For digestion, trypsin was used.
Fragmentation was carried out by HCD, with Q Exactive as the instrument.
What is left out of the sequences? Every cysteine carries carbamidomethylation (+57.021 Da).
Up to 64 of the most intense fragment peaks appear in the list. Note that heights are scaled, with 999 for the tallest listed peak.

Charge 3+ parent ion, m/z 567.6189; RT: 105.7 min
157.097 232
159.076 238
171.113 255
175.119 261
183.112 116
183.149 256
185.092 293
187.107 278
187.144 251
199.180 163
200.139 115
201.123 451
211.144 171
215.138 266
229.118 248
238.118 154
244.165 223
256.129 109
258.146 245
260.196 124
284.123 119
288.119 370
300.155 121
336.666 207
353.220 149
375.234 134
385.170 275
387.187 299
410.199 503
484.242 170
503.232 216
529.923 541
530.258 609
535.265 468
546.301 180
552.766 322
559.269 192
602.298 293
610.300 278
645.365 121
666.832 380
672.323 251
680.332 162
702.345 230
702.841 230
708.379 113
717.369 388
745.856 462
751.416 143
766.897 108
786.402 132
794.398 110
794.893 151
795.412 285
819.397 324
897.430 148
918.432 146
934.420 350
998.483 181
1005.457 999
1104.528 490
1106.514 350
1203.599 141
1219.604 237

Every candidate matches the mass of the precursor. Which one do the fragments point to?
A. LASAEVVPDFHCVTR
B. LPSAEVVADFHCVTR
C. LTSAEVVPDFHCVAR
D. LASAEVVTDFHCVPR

Answer B: LPSAEVVADFHCVTR. Ion matches (b and y): 9 for A, 17 for B, 3 for C and 2 for D.

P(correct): 99%
Identified fragments: 175.119: y1 | 183.149: a2 | 211.144: b2 | 238.118: int PSA-H2O | 256.129: int PSA | 288.119: int SAE | 300.155: int AEV | 336.666: y5^2 | 375.234: y3 | 385.170: int PSAE | 387.187: int SAEV | 410.199: y6^2 | 484.242: int PSAEV | 503.232: y8^2 | 529.923: y14^3 | 530.258: y14^3+i | 535.265: y4 | 552.766: y9^2 | 602.298: y10^2 | 672.323: y5 | 702.345: y12^2 | 702.841: y12^2+i | 745.856: y13^2 | 819.397: y6 | 934.420: y7 | 1005.457: y8 | 1104.528: y9 | 1203.599: y10